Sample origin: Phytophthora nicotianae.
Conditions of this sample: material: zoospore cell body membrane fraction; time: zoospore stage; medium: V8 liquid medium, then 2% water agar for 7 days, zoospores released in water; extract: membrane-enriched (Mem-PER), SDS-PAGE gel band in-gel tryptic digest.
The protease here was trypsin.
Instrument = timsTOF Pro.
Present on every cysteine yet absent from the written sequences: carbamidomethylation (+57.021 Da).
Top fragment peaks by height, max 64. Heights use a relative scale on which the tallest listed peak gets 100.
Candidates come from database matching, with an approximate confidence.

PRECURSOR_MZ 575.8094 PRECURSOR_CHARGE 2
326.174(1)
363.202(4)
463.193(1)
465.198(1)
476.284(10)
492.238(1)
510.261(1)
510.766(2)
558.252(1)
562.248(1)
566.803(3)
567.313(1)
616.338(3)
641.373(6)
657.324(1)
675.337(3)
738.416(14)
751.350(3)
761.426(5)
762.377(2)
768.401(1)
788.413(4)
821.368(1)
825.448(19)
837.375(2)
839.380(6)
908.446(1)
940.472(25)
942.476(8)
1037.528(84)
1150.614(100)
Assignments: b3 at 326.174, y3 at 363.202, internal DSYV at 465.198, y4 at 476.284, y9-H2O^2 at 510.261, b5-H2O at 558.252, internal PDSYV at 562.248, parent-H2O^2 at 566.803, b6-H2O at 657.324, b6 at 675.337, y6 at 738.416, b7 at 788.413, y7 at 825.448, y8 at 940.472, y9 at 1037.528, parent at 1150.614
Assignment: LPDSYVISTR
Chance of being right: 99%
Next best: n/a
Modifications: none
Molecular formula: C51H83N13O17
Theoretical neutral mass: 1149.6030 Da
Error: +1.1 ppm
Intensity explained: 86%
Bond coverage: 6 of 9
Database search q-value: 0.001